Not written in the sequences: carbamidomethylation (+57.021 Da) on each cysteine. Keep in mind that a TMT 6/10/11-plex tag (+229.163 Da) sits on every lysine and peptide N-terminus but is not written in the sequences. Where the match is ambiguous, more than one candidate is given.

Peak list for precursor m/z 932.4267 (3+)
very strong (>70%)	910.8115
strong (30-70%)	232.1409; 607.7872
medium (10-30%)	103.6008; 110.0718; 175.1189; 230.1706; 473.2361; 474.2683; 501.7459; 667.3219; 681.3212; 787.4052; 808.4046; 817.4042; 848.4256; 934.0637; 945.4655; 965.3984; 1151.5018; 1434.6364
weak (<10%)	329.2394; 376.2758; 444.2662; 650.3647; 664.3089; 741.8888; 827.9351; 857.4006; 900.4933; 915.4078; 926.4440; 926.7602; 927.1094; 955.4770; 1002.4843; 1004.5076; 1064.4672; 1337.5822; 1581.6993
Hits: {"SYQAEHGPDFPWSVGEDMSVDGR": 0.99}
Modified residues: only the fixed ones | Error: +3.1 ppm | Share of listed intensity explained: 50% | Bond coverage: 12 of 22 | Precursor neutral mass: 2794.258 Da
Peak annotations: y(1) at 175.1189, y(2) at 232.1409, y(6) at 664.3089, y(9) at 965.3984, y(10) at 1064.4672, y(11) at 1151.5018, y(12) at 1337.5822, y(13) at 1434.6364, y(14) at 1581.6993, b(5) at 808.4046, b(6) at 945.4655, b(6)++ at 473.2361, b(7) at 1002.4843, b(7)++ at 501.7459, b(9)++ at 607.7872, b(10)++ at 681.3212, b(13)-H2O++ at 857.4006, immonium H at 110.0718, intact tag at 230.1706

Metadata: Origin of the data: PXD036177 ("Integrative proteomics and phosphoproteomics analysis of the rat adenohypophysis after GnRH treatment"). The biological material was derived from Rattus norvegicus. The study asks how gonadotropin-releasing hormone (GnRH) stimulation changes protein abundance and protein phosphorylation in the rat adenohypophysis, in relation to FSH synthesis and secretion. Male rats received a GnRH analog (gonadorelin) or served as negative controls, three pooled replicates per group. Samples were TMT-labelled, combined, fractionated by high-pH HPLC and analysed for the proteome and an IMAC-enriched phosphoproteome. The protein sample was treated with trypsin for digestion. Instrument: Q Exactive HF, HCD.